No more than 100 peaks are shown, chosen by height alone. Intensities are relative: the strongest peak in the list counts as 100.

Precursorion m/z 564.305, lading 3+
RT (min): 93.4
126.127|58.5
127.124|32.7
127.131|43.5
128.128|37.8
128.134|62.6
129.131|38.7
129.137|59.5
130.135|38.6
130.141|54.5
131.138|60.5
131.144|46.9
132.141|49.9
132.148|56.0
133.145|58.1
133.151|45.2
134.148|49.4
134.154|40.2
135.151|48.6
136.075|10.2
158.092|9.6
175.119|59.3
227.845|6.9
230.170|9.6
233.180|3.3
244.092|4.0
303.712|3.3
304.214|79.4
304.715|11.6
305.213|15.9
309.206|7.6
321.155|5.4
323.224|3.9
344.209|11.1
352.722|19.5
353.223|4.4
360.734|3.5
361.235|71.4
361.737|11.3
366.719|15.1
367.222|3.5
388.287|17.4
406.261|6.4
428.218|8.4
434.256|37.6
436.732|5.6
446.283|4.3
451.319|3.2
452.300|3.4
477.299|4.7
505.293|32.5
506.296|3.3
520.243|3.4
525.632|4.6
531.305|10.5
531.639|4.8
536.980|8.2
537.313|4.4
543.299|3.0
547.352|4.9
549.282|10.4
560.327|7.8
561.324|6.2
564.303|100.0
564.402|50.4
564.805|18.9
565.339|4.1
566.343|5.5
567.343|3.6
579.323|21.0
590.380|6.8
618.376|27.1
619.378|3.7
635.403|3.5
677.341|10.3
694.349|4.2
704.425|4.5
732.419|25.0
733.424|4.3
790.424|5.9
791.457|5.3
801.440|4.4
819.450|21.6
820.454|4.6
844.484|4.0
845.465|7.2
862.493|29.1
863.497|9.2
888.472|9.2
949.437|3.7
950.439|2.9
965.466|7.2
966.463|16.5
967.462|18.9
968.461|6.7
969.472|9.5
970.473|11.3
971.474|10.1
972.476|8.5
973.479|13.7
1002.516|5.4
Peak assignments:
m/z 175.119: y1
m/z 304.214: y2²⁺
m/z 361.235: y3²⁺
m/z 436.732: y4²⁺
m/z 434.256: b1
m/z 505.293: b2
m/z 618.376: b3
m/z 732.419: b4
m/z 819.450: b5
m/z 158.092: y1-NH3
m/z 352.722: y3-NH3²⁺
m/z 428.218: y4-NH3²⁺
m/z 801.440: b5-H2O
m/z 406.261: a1
m/z 477.299: a2
m/z 590.380: a3
m/z 704.425: a4
m/z 791.457: a5
m/z 564.303: prec³⁺
m/z 547.352: NK[+304.2071] internal
m/z 305.213: intact tag
m/z 126.127: tag reporter
m/z 127.124: tag reporter
m/z 127.131: tag reporter
m/z 128.128: tag reporter
m/z 128.134: tag reporter
m/z 129.131: tag reporter
m/z 129.137: tag reporter
m/z 130.135: tag reporter
m/z 130.141: tag reporter
m/z 131.138: tag reporter
m/z 131.144: tag reporter
m/z 132.141: tag reporter
m/z 132.148: tag reporter
m/z 133.145: tag reporter
m/z 133.151: tag reporter
m/z 134.148: tag reporter
m/z 134.154: tag reporter
m/z 135.151: tag reporter
m/z 304.715: y2²⁺ iso1
m/z 353.223: y3-NH3²⁺ iso1
m/z 361.737: y3²⁺ iso1
m/z 506.296: b2 iso1
m/z 619.378: b3 iso1
m/z 733.424: b4 iso1
m/z 820.454: b5 iso1
Proposed sequence: [+304.2071]-EALNSC[+47.9847]NK[+304.2071]R (fairly confident, 90%)
Chemical formula: C56[13C]14H121N17[15N]4O24S
Calculated monoisotopic mass: 1689.8965 Da
Cleavages seen: 8 of 8
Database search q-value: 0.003
Protein: Nucleolin (NCL, P19338)
Taxon: Homo sapiens

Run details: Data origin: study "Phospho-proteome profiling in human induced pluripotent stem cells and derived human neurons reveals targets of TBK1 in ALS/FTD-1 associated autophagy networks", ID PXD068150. The sample under study is from Homo sapiens. Sample details: method: TMTpro 18-plex, Orbitrap HCD MS2. Digestion: trypsin. These are HCD spectra.